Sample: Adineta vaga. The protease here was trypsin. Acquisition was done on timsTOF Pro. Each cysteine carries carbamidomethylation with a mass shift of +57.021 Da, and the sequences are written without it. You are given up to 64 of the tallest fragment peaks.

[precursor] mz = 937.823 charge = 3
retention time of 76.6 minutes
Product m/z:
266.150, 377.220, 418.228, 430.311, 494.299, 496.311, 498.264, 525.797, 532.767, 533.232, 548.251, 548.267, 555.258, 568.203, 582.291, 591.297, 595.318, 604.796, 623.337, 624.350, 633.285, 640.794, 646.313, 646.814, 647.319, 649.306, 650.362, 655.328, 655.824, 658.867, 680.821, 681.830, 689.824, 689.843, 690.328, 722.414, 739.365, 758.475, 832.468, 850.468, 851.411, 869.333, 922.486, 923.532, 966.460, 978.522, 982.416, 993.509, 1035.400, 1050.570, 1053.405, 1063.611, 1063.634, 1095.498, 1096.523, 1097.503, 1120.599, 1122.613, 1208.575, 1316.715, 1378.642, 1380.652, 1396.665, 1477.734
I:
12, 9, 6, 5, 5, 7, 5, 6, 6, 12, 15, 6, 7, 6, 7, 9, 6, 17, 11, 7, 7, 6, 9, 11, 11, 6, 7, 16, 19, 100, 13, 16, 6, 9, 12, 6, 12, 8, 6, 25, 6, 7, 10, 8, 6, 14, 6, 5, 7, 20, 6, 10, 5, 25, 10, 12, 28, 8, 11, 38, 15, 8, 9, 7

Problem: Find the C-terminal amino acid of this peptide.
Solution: Lysine, i.e. K.

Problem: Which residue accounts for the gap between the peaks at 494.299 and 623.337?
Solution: Gap of 129.038 observed, consistent with residue mass 129.043 for glutamate (E).

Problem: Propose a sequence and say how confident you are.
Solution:
- LLVDSGHEDEITSVPVAAQQVEVFTK 0.99

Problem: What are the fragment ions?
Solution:
* 377.22 = y3-H2O+
* 494.30 = y4+
* 548.25 = b10++
* 595.32 = internal PVAAQQ
* 604.80 = b11++
* 623.34 = y5+
* 646.31 = b12-H2O++
* 646.81 = b12-H2O++ isotope
* 647.32 = b12-H2O++ 2nd isotope
* 650.36 = y12-NH3++
* 655.33 = b12++
* 655.82 = b12++ isotope
* 658.87 = y12++
* 689.82 = b13-H2O++
* 722.41 = y6+
* 739.37 = b14-H2O++
* 832.47 = y7-H2O+
* 850.47 = y7+
* 851.41 = b8+
* 966.46 = b9+
* 978.52 = y8+
* 1095.50 = b10+
* 1120.60 = y10+
* 1208.58 = b11+
* 1316.72 = y12+
* 1378.64 = b13-H2O+
* 1396.67 = b13+
* 1477.73 = b14-H2O+

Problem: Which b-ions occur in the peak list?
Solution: b8, b9, b10, b11, b12 and b13.

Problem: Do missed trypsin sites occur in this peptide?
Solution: No site was missed.